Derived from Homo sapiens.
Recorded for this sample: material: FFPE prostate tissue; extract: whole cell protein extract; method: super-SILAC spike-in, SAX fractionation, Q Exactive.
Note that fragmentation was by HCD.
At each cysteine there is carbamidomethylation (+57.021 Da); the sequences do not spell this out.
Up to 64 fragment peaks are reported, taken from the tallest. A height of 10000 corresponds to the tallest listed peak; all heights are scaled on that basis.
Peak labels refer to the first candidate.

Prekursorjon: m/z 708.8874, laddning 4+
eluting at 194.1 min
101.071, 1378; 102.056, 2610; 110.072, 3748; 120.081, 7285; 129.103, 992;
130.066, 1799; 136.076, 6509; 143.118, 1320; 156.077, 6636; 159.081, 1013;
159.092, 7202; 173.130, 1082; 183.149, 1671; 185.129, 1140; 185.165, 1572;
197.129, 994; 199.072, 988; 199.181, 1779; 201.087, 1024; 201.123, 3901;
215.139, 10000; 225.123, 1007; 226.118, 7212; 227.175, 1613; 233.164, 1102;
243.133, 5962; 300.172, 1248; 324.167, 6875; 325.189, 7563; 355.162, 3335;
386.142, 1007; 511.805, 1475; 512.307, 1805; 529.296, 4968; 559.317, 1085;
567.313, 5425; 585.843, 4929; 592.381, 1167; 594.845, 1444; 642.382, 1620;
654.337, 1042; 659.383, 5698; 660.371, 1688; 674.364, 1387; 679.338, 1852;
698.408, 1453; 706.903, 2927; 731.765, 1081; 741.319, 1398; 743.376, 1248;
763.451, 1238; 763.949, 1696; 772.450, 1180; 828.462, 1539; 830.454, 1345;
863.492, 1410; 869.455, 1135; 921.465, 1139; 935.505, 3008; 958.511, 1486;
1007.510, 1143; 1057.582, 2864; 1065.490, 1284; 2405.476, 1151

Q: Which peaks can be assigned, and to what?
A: 156.077 [y1+ +H], 324.167 [y3+ +PA], 674.364 [y7+], 830.454 [y8+ +R], 958.511 [y9+ +Q], 1057.582 [y10+ +V], 529.296 [y10++], 585.843 [y11++ +I], 642.382 [y12++ +L], 706.903 [y13++ +E], 763.451 [y14++ +L], 863.492 [y16++ +AE], 243.133 [b2+ +LE], 567.313 [b5+ +PQV], 921.465 [b8+ +PEQ], 225.123 [b2-H2O+], 215.139 [a2+], 197.129 [internal-VP], 199.181 [internal-LI-CO], 201.087 [internal-AE], 226.118 [internal-PQ], 227.175 [internal-LI], 325.189 [internal-PQV], 355.162 [internal-EPQ], 679.338 [internal-PQVPEQ], 741.319 [internal-PEQWAE], 101.071 [imm. Q], 102.056 [imm. E], 110.072 [imm. H], 159.092 [imm. W], 763.949 [y14++ isotope]

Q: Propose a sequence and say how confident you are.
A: LEPQVPEQWAELELIVQRPGPVPAH
Estimated probability: 0.99
Could also be: none

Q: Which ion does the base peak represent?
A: The peak at m/z 215.139 is the ion a2+, which here means the first 2 residues (LE), charge 1+, minus CO.